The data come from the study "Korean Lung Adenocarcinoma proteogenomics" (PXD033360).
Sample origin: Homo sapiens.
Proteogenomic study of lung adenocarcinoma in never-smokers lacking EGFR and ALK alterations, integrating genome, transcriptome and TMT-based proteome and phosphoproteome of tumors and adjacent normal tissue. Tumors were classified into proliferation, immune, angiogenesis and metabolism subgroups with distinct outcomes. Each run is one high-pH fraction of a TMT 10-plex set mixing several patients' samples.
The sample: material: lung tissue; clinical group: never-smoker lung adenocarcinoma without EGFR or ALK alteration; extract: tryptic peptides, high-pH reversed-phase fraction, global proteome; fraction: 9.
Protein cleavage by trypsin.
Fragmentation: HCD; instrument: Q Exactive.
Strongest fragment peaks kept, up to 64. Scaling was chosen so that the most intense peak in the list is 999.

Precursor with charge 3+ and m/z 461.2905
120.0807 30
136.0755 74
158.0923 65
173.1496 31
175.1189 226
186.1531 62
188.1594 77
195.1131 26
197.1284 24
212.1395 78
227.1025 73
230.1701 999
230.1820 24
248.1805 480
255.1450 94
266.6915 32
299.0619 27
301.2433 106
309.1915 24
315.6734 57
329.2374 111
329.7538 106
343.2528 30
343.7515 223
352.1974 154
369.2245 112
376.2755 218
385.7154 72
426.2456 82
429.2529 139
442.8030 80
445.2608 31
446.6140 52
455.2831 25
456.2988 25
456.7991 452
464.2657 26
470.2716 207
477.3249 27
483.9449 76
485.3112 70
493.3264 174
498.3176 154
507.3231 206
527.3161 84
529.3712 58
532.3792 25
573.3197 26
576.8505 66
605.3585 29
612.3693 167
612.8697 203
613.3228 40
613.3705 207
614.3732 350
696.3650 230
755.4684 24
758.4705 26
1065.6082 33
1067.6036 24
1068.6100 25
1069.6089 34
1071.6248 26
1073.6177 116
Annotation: intact tag (230.17); b4^2 (456.80); y6 (696.37); y1 (175.12); b2^2 (343.75); y4 (470.27); b5^2 (507.32); b5-18^2 (498.32); y3-17 (352.20); y3 (369.22); b1 (329.24); a1 (301.24); y2-17 (255.15); y7^2 (527.32); y1-17 (158.09); precursor-18^3 (455.28)
Possible sequences:
* [TMT6plex]-VK[TMT6plex]PETPPR (prob. 98%)
Molecular formula: C57[13C]8H110N14[15N]2O16
Calculated monoisotopic mass: 1380.8495 Da
Mass error: +0.1 ppm
Cleavages seen: 5 of 7
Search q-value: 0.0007
Organism: Homo sapiens
Observed mass: 1380.850 Da
Order taken from the database: P3-E4